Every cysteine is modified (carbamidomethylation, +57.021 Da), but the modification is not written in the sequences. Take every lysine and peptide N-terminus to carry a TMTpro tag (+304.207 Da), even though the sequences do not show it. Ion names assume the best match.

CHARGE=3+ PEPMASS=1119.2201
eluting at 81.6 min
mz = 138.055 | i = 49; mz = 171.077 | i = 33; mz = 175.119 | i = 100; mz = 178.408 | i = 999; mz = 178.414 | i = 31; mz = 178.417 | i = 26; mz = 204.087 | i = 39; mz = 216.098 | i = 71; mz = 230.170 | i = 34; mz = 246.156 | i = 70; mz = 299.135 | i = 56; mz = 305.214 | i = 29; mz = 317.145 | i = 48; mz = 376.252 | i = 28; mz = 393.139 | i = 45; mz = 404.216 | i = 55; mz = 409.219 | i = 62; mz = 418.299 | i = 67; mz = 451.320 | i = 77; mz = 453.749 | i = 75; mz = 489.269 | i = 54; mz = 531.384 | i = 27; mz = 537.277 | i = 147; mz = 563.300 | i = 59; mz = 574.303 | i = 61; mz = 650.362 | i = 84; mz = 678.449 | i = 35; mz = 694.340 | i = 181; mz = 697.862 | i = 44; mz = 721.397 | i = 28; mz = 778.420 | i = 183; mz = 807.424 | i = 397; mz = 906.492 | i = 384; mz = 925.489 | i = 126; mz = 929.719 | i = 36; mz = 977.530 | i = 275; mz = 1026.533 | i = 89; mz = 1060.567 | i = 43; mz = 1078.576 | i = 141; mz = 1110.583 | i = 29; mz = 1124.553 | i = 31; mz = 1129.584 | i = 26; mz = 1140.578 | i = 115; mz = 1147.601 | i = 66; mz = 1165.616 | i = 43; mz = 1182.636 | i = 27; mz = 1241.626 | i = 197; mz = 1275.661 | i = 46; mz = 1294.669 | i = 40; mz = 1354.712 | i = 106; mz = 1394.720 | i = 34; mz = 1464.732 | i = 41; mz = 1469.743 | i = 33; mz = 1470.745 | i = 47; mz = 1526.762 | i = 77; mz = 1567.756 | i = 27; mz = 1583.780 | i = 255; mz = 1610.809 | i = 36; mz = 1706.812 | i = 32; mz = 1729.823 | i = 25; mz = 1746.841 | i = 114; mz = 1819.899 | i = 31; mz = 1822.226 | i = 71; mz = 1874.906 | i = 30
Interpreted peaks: 175.119 (y(1) +R), 246.156 (y(2) +A), 409.219 (y(3) +Y), 537.277 (y(4) +Q), 650.362 (y(5) +I), 721.397 (y(6) +A), 778.420 (y(7) +G), 925.489 (y(8) +F), 1026.533 (y(9) +T), 1140.578 (y(10) +N), 1241.626 (y(11) +T), 1354.712 (y(12) +L), 1469.743 (y(13) +D), 1526.762 (y(14) +G), 1583.780 (y(15) +G), 1746.841 (y(16) +Y), 1874.906 (y(17) +Q), 563.300 (b(2) +EE), 694.340 (b(3) +M), 807.424 (b(4) +I), 906.492 (b(5) +V), 977.530 (b(6) +A), 1078.576 (b(7) +T), 1165.616 (b(8) +S), 1394.720 (b(10) +QT), 1729.823 (y(16)-NH3), 1060.567 (b(7)-H2O), 1147.601 (b(8)-H2O), 1275.661 (b(9)-H2O), 1464.732 (b(11)-NH3), 216.098 (int. SQ), 299.135 (int. TSQ-H2O), 317.145 (int. TSQ), 393.139 (int. YGGD), 305.214 (whole tag), 1470.745 (y(13) M+1)
Peptide: EEMIVATSQTSQYGGDLTNTFGAIQYAR
Confidence in the match: 99%
Could also be: n/a
Modifications: only the fixed ones
Chemical formula: C139[13C]7H228N36[15N]2O50S
Theoretical neutral mass: 3354.6363 Da
Matched intensity: 65%
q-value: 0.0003
Source protein: Integrin alpha-2 (ITGA2, P17301)
Location: 233-260
Species: Homo sapiens
Neutral mass: 3354.638 Da
Order not shown by the fragments: E1-E2, Q9-T10

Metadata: This sample is of Homo sapiens origin. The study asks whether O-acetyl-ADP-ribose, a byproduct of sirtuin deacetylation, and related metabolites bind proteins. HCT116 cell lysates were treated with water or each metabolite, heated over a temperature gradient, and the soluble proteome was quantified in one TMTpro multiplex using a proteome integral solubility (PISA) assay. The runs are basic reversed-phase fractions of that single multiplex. Sample conditions: strain: HCT116; material: cell lysate; extract: soluble fraction after 48-58 °C heat gradient; multiplexed treatments: water control, O-acetyl-ADP-ribose, ADP-ribose, nicotinamide, NAD, AMP (1 mM each). Proteins were cut into peptides with trypsin. The instrument was Orbitrap Fusion Lumos, and the fragmentation method was HCD.